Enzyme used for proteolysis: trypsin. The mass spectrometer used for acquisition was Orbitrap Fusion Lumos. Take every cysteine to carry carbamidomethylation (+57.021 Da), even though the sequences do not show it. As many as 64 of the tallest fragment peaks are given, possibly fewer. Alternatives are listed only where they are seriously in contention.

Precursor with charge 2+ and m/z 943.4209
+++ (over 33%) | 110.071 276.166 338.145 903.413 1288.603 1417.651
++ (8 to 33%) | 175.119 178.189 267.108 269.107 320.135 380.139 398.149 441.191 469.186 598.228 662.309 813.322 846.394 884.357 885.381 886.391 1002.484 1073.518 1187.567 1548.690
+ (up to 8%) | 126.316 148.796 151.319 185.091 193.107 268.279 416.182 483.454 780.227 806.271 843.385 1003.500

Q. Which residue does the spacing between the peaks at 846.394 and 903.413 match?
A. Delta = 57.019; match: glycine (G) (residue mass 57.021).

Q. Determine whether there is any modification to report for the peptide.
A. None.

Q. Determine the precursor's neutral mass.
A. 1884.827 Da, calculated as (m/z − 1.00728) × 2.

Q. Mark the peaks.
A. 110.07 immonium H, 175.12 y1, 185.09 int PS, 267.11 int EH, 269.11 int HM, 276.17 y2, 320.14 b3-H2O, 338.15 b3, 380.14 int EHM-H2O, 398.15 int EHM, 441.19 a4, 469.19 b4, 598.23 b5, 662.31 y6, 813.32 b7, 843.39 y16++, 846.39 y8, 884.36 b8, 886.39 y9-NH3, 903.41 y9, 1002.48 y10, 1073.52 y11, 1187.57 y12, 1288.60 y13, 1417.65 y14, 1548.69 y15

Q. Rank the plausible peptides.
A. AEHMETNAVGPSPSSDTR
How sure: 99%

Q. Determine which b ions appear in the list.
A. b3, b4, b5, b7 and b8.